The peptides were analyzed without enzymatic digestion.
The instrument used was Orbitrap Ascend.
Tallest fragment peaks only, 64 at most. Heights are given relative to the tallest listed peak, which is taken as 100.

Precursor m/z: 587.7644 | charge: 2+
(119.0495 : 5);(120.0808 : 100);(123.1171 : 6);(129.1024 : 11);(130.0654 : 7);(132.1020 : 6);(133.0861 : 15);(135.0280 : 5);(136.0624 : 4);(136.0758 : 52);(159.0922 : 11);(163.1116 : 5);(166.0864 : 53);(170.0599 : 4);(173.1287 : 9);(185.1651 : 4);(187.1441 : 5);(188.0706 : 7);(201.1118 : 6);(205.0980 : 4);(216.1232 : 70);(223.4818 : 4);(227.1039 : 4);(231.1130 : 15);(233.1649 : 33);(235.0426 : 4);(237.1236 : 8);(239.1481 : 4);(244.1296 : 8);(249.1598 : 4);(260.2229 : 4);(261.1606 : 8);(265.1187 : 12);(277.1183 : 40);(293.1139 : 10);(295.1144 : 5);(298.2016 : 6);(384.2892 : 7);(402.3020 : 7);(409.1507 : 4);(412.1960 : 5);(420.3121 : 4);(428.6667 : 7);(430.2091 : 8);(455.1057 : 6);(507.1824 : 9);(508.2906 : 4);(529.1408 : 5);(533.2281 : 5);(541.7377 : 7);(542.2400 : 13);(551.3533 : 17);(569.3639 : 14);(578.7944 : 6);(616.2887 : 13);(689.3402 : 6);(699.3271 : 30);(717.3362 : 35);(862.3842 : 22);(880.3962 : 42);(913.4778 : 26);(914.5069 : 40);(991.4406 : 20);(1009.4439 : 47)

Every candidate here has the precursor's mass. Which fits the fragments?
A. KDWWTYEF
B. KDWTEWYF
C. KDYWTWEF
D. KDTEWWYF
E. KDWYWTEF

Candidate A.

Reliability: 99%
Matched peaks:
| m/z | ion |
|---|---|
| 120.0808 | imm F |
| 166.0864 | y1 |
| 136.0758 | imm Y |
| 1009.4439 | b7 |
| 880.3962 | b6 |
| 277.1183 | y2-18 |
| 717.3362 | b5 |
| 699.3271 | b5-18 |
| 862.3842 | b6-18 |
| 991.4406 | b7-18 |
| 616.2887 | b4 |
| 265.1187 | internal TY |
| 159.0922 | imm W |
| 293.1139 | internal YE |
| 244.1296 | b2 |
| 237.1236 | internal TY-28 |
| 430.2091 | b3 |
| 689.3402 | a5 |
| 412.1960 | b3-18 |
| 227.1039 | b2-17 |